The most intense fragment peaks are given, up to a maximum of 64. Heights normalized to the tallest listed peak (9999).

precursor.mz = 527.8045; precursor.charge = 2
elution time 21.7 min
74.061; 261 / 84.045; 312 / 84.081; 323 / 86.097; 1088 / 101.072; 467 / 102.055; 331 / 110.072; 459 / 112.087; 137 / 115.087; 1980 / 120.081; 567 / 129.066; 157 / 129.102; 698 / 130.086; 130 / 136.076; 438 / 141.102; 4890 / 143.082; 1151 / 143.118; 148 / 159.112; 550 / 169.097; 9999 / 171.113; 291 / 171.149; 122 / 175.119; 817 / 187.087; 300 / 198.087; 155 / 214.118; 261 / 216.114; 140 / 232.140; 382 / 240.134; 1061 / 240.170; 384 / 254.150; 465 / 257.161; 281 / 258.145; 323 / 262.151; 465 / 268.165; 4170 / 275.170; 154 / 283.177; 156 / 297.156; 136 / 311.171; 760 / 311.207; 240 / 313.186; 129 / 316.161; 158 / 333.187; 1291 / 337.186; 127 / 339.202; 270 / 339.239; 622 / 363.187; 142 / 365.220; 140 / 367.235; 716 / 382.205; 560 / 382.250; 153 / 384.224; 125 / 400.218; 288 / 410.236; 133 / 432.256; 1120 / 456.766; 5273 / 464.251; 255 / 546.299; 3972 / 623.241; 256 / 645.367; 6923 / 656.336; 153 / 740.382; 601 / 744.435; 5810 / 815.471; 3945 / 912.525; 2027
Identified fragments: {"175.119": "y_1", "262.151": "y_2", "333.187": "y_3", "432.256": "y_4", "546.299": "y_5", "645.367": "y_6", "744.435": "y_7", "815.471": "y_8", "912.525": "y_9", "456.766": "y_9^2", "143.082": "b_2", "240.134": "b_3", "311.171": "b_4", "410.236": "b_5", "316.161": "y_3-17", "115.087": "a_2", "283.177": "a_4", "141.102": "int. AP-28", "143.118": "int. AV-28", "169.097": "int. AP", "171.113": "int. AV", "214.118": "int. VN", "258.145": "int. VAS", "268.165": "int. PAV", "313.186": "int. VVN", "339.202": "int. APAV", "367.235": "int. PAVV", "384.224": "int. AVVN", "112.087": "immonium R-17"}
Assignment: AAPAVVNVASR - 0.99
Elemental formula: C45H79N15O14; Theoretical neutral mass: 1053.5931 Da; Share of listed intensity explained: 83%; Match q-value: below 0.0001; Taxon: Caulobacter vibrioides

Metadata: The origin of the sample is Caulobacter vibrioides. Sample details: strain: NA1000 derivative; material: cells; extract: anti-FLAG co-immunoprecipitation after formaldehyde crosslinking. Protein cleavage by trypsin. Fragmentation was carried out by HCD, with Q Exactive Plus as the instrument.